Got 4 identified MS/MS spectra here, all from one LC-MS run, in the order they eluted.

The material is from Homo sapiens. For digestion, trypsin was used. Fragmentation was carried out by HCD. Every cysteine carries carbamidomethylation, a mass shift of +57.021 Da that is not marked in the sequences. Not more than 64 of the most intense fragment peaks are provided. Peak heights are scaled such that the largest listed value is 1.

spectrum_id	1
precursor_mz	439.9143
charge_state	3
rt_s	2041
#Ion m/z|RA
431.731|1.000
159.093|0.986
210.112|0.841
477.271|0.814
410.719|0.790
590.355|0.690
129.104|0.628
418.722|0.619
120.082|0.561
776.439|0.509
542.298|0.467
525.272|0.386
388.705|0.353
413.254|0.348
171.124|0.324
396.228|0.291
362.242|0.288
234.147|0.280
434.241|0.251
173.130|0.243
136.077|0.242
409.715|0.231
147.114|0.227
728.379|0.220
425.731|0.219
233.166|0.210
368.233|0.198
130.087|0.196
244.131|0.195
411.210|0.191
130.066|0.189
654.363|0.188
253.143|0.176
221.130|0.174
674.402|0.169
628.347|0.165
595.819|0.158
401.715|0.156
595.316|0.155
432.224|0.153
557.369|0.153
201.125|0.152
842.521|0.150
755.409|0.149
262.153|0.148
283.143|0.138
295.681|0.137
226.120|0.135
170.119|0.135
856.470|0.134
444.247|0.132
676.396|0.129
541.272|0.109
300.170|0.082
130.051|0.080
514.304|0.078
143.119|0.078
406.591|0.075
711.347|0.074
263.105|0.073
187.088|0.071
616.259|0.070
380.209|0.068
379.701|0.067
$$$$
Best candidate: KGNLEWLDKSK, probability 0.99
Protein: Vacuolar protein-sorting-associated protein 25 (VPS25, Q9BRG1); Order not fixed by the main ion series: G2-N3
Peak annotations:
y1-18: 129.104
y1-17: 130.087
y1: 147.114
W immonium: 159.093
y2: 234.147
b3-17: 283.143
y5(2+): 295.681
b3: 300.170
y3: 362.242
y6-17(2+): 380.209
b4-17: 396.228
b4: 413.254
prec-17(3+): 434.241
int. LDKS: 444.247
y4: 477.271
a5: 514.304
b5-17: 525.272
b5: 542.298
y5: 590.355
y10(2+): 595.316
y10(2+) iso1: 595.819
b6-17: 711.347
b6: 728.379
y6: 776.439

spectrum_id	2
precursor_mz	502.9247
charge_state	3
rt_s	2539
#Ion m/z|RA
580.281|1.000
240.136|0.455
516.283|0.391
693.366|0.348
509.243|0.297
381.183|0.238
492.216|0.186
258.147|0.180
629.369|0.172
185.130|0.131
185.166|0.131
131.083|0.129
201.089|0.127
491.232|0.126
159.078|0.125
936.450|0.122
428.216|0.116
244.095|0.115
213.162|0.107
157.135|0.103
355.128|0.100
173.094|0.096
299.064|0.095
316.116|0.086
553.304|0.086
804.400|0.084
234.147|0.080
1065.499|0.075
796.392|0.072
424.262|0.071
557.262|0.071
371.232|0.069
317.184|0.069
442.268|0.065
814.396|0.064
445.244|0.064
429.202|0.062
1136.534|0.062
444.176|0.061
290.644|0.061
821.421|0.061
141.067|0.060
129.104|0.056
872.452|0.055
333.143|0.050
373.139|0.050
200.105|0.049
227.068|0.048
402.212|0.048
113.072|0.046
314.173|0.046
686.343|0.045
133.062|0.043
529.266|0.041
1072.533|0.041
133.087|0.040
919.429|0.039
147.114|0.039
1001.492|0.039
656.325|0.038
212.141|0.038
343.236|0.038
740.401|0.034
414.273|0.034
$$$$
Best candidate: GTVLAEDQLAQM(+15.99)SK, probability 0.99
Protein: Vacuolar-sorting protein SNF8 (SNF8, Q96H20); Order not fixed by the main ion series: G1-T2
Peak annotations:
y1-18: 129.104
a2: 131.083
b2-18: 141.067
y1: 147.114
int. LA-28: 157.135
b2: 159.078
int. AE-28: 173.094
int. LA: 185.130
int. VL-28: 185.166
int. AQ: 200.105
int. AE: 201.089
int. VL: 213.162
y2: 234.147
b3-18: 240.136
int. DQ: 244.095
b3: 258.147
y5(2+): 290.644
int. LAE: 314.173
int. AED: 316.116
y3-64: 317.184
a4: 343.236
int. EDQ-18: 355.128
b4: 371.232
int. EDQ: 373.139
y3: 381.183
y7-18(2+): 402.212
a5: 414.273
b5-18: 424.262
int. DQLA: 428.216
int. LAED: 429.202
b5: 442.268
int. AEDQ: 444.176
y4-64: 445.244
y4-18: 491.232
y4-17: 492.216
y4: 509.243
y5-64: 516.283
b6-18: 553.304
y5: 580.281
y6-64: 629.369
b7: 686.343
y6: 693.366
b8-18: 796.392
y7-17: 804.400
b8: 814.396
y7: 821.421
y8-64: 872.452
y8-17: 919.429
y8: 936.450
y9-64: 1001.492
y9: 1065.499
y10-64: 1072.533
y10: 1136.534

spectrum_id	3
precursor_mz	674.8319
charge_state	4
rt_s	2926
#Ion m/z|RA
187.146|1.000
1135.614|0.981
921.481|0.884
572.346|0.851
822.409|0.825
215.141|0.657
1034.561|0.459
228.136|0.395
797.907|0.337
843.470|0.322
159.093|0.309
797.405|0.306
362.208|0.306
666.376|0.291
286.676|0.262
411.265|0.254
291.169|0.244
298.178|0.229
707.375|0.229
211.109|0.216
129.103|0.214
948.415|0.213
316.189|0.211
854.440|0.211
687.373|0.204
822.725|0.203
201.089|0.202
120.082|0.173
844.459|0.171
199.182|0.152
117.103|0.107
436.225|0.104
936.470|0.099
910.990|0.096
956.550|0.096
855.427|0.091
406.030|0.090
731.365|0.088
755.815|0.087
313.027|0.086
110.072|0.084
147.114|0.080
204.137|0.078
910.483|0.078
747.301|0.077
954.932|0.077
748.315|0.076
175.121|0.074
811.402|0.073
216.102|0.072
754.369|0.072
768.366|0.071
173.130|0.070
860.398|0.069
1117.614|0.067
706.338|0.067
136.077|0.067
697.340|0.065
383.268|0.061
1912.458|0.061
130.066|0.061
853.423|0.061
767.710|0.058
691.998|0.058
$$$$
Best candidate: NPEFRVQFQDM(+15.99)CATIGVDPLASGK, probability 0.90
Protein: Vacuolar-sorting protein SNF8 (SNF8, Q96H20); Order not fixed by the main ion series: N1-Q7, F8-T14, G16-V17, P19-L20
Peak annotations:
F immonium: 120.082
y1-18: 129.103
y1: 147.114
y2: 204.137
y6(2+): 286.676
y3: 291.169
y4: 362.208
b7(2+): 436.225
y6: 572.346
y7: 687.373
y9: 843.470
y10: 956.550

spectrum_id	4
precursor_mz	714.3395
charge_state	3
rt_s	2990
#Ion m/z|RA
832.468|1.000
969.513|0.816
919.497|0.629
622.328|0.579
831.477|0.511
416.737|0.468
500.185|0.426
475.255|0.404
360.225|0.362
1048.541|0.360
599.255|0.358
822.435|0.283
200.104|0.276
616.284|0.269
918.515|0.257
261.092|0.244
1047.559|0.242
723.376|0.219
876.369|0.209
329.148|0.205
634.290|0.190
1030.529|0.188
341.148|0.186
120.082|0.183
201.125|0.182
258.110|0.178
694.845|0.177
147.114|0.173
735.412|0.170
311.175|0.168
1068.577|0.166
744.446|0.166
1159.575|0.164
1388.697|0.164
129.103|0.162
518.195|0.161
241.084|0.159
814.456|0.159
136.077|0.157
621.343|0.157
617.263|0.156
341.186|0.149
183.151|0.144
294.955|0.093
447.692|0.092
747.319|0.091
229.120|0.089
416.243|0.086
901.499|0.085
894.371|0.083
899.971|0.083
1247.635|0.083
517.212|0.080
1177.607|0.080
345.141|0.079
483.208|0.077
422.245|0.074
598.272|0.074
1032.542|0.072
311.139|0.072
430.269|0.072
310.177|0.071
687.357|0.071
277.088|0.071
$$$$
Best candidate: QSSMTVMEAQESPLFN(+0.98)NVK, probability 0.95
Protein: Vacuolar protein-sorting-associated protein 25 (VPS25, Q9BRG1); Order not fixed by the main ion series: Q1-V6, M7-E8, A9-Q10, N17-V18
Peak annotations:
F immonium: 120.082
y1-18: 129.103
y1: 147.114
int. AQ: 200.104
int. TV: 201.125
int. QE: 258.110
int. ME: 261.092
int. EAQ-18: 311.139
int. EAQ: 329.148
int. QES: 345.141
y3: 360.225
y7(2+): 416.737
y4: 475.255
b5-18: 517.212
b5-17: 518.195
b6-18: 616.284
b6-17: 617.263
y5: 622.328
b6: 634.290
y6: 735.412
b7-18: 747.319
y7: 832.468
b8-18: 876.369
b8: 894.371
y8-18: 901.499
y8: 919.497
y9-18: 1030.529
y9: 1048.541
y10-17: 1159.575
y11: 1247.635